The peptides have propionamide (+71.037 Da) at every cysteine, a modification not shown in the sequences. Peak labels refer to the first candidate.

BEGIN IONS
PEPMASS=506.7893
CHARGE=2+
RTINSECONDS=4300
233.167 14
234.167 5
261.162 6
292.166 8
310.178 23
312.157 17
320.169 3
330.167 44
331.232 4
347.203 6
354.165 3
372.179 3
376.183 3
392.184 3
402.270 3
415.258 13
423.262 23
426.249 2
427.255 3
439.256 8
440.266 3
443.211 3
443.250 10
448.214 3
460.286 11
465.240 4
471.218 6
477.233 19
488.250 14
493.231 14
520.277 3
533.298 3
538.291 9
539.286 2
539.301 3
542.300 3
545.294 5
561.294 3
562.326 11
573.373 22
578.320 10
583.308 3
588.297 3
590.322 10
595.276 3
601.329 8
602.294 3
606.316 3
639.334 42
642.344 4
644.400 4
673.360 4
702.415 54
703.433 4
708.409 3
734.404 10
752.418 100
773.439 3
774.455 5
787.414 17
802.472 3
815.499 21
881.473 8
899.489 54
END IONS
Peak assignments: 310.18 (y(2) +YK), 423.26 (y(3) +L), 538.29 (y(4) +D), 639.33 (y(5) +T), 320.17 (y(5)(2+)), 752.42 (y(6) +L), 899.49 (y(7) +F), 261.16 (b(2) +LF), 590.32 (b(5) +LTD), 292.17 (y(2)-H2O), 520.28 (y(4)-H2O), 734.40 (y(6)-H2O), 881.47 (y(7)-H2O), 233.17 (a(2)), 562.33 (a(5)), 312.16 (LTD-H2O internal), 330.17 (LTD internal), 392.18 (DLY internal), 443.25 (LTDL internal), 477.23 (FLTD internal), 493.23 (TDLY internal)
Candidate: LFLTDLYK
Match confidence: very high, 99%
Competing matches: none found
Modified residues: none; Elemental formula: C50H77N9O13; Calculated mass: 1011.5641 Da; Matched intensity: 60%; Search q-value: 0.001; From protein: Septin-5 (SEPTIN5, Q99719); Taxon: Homo sapiens; Specificity: one end was not made by the enzyme; Residues whose order the peaks leave open: Y7-K8

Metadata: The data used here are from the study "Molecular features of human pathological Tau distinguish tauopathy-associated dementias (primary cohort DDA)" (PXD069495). Organism of origin: Homo sapiens. Recorded for this sample: material: cerebral cortex; clinical group: chronic traumatic encephalopathy; extract: sarkosyl-insoluble fraction. Peptides were generated by digestion with trypsin. The instrument in this experiment was timsTOF Pro.